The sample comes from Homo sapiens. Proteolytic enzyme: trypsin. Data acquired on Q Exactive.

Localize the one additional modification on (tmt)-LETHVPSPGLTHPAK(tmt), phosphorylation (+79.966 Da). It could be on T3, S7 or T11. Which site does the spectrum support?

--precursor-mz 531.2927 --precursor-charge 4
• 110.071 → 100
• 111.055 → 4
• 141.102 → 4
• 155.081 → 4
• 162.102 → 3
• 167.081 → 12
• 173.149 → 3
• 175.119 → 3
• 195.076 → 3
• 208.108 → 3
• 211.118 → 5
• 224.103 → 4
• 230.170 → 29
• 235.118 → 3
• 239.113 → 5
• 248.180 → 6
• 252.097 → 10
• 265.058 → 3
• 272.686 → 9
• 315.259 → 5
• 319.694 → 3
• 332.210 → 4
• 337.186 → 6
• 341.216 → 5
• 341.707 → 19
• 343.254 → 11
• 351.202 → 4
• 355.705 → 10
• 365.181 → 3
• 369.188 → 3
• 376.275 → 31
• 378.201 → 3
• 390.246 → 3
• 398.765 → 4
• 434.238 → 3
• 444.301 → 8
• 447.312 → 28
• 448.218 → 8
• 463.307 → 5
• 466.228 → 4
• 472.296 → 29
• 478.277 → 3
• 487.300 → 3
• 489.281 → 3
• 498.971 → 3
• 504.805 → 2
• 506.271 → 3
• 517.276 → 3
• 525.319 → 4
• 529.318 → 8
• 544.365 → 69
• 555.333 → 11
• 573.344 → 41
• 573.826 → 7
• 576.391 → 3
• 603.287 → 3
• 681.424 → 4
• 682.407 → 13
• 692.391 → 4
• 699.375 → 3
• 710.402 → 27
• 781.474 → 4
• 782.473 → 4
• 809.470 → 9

Ion evidence (b4++ at 355.705, b3 at 573.344 and b4 at 710.402) fits S7, not T3. S7 accounts for y8++ at 525.319 and y5 at 782.473, which T11 cannot do. So it is S7: (tmt)-LETHVPS(ph)PGLTHPAK(tmt).

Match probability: 0.99
Marked peaks: 110.071: Imm-H, 155.081: int(PG), 211.118: int(TH-CO), 230.170: cleaved tag, 235.118: int(HP), 239.113: int(TH), 265.058: int(PS(ph)), 272.686: y3++, 315.259: a1, 341.216: y4++, 343.254: b1, 355.705: b4++, 376.275: y1, 444.301: a2, 447.312: y2, 472.296: b2, 506.271: int(PGLTH), 517.276: y12+++, 525.319: y8++, 544.365: y3, 555.333: b3-H2O, 573.344: b3, 681.424: y4, 682.407: a4, 692.391: b4-H2O, 710.402: b4, 781.474: a5, 782.473: y5, 809.470: b5